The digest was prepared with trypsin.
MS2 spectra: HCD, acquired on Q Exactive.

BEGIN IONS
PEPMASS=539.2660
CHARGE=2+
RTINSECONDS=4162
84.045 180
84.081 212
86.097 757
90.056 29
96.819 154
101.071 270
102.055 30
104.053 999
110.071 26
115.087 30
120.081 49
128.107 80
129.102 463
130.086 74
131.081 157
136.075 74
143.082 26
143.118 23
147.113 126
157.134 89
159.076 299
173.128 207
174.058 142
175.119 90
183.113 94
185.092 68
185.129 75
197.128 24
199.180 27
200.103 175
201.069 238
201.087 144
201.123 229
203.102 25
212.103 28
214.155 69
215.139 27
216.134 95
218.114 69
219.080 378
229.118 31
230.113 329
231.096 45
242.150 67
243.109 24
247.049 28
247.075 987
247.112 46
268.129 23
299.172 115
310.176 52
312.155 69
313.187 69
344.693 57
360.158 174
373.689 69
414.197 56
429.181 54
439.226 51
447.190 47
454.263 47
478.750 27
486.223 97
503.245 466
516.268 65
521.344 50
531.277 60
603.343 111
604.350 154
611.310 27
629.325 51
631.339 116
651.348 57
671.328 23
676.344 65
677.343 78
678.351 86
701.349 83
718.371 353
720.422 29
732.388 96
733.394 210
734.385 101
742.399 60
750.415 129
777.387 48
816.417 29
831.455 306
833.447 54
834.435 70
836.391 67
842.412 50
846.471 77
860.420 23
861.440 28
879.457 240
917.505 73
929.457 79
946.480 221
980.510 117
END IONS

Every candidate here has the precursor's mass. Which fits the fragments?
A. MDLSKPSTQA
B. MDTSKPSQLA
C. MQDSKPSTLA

Candidate A. Tally of matched b and y ions: 11 for A, 4 for B and 2 for C.

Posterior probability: 0.99
Assigned peaks: y1 (90.056), y2 (218.114), y5 (503.245), y6 (631.339), y7 (718.371), y8 (831.455), y9 (946.480), b2 (247.075), b3 (360.158), b4 (447.190), b8 (860.420), y2-H2O (200.103), y2-NH3 (201.087), y5-NH3 (486.223), y7-NH3 (701.349), y9-NH3 (929.457), b4-H2O (429.181), b8-H2O (842.412), a2 (219.080), int. LS-CO (173.128), int. LS-H2O (183.113), int. PS (185.092), int. LS (201.123), int. TQ-H2O (212.103), int. SK (216.134), int. DL (229.118), int. TQ (230.113), int. SKP (313.187), int. PSTQ (414.197), immonium Q-NH3 (84.045), immonium K-NH3 (84.081), immonium L/I (86.097), immonium Q (101.071), immonium M (104.053)